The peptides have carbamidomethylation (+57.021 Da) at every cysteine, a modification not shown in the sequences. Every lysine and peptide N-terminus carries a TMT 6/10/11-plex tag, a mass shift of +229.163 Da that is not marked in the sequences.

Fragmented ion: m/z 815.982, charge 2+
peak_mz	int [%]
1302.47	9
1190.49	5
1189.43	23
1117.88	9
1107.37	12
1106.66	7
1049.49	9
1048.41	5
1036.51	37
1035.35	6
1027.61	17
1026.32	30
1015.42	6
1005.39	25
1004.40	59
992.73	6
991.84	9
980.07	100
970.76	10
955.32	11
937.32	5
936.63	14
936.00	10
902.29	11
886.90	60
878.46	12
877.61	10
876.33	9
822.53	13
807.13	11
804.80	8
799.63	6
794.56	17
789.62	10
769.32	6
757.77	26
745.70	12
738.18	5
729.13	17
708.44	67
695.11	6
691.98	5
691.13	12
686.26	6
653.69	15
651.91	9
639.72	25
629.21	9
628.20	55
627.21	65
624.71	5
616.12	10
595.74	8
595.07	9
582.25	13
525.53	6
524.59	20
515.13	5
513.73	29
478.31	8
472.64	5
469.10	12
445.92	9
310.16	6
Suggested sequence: DSLAIFQPPGK
Posterior probability: 90%
PTMs: only the fixed ones; Explained intensity: 20%; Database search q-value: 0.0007; From protein: Voltage-dependent calcium channel beta subunit-associated regulatory protein (Cbarp, Q66L44)
Labelled peaks: b4 = 616.12 | y4 = 627.21 | b5 = 729.13 | y5-NH3 = 738.18 | p-H2O++ = 807.13 | b6 = 876.33 | y6 = 902.29 | b7 = 1004.40 | b7 13C = 1005.39 | y7 = 1015.42

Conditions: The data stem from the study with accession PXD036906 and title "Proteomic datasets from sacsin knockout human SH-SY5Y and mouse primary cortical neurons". Organism: Mus musculus. Digest: trypsin. Note that fragmentation was by CID. Fragment tolerance: 0.5 m/z.